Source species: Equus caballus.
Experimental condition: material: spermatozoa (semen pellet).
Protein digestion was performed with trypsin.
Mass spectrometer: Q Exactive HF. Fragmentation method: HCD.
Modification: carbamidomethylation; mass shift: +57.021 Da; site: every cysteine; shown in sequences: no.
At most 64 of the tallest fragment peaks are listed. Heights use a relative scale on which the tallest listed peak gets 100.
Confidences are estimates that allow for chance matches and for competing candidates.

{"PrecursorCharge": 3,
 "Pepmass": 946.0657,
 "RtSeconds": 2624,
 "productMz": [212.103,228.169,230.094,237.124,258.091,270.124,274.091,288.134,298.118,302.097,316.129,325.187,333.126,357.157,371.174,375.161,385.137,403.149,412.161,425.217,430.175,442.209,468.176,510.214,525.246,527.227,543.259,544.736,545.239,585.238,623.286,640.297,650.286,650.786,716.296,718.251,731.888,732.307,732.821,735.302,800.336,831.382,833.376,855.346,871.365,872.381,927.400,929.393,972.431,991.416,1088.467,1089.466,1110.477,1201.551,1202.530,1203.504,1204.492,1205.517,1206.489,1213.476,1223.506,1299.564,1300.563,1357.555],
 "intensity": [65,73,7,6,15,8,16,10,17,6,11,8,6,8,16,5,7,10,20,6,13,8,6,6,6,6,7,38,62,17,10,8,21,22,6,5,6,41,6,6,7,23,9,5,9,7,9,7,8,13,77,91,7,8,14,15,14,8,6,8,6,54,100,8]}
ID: EWNPICATN[Deamidated]GETYPNPCVFCSYR
Chance of being right: 90%
Calculated mass: 2835.1727 Da
Precursor error: +0.9 ppm
Precursor neutral mass: 2835.175 Da
Residues the ladder does not order: E1-W2, N9-Y13, S21-R23
Peak assignments: a2 288.13 | b2-H2O 298.12 | N[Deamidated]GE internal 302.10 | b2 316.13 | NPI internal 325.19 | CAT internal 333.13 | PCV internal 357.16 | PIC internal 371.17 | TN[Deamidated]GE internal 403.15 | b3-H2O 412.16 | y3 425.22 | b3 430.18 | PICA internal 442.21 | b4 527.23 | PICAT internal 543.26 | y8++ 544.74 | y4 585.24 | b5-NH3 623.29 | b5 640.30 | y10++ 650.29 | y10++ isotope 650.79 | y5 732.31 | b6 800.34 | y6 831.38 | b7 871.37 | b8 972.43 | y7 991.42 | y8 1088.47 | y8 isotope 1089.47 | y9 1202.53 | y10 1299.56 | b12-NH3 1357.56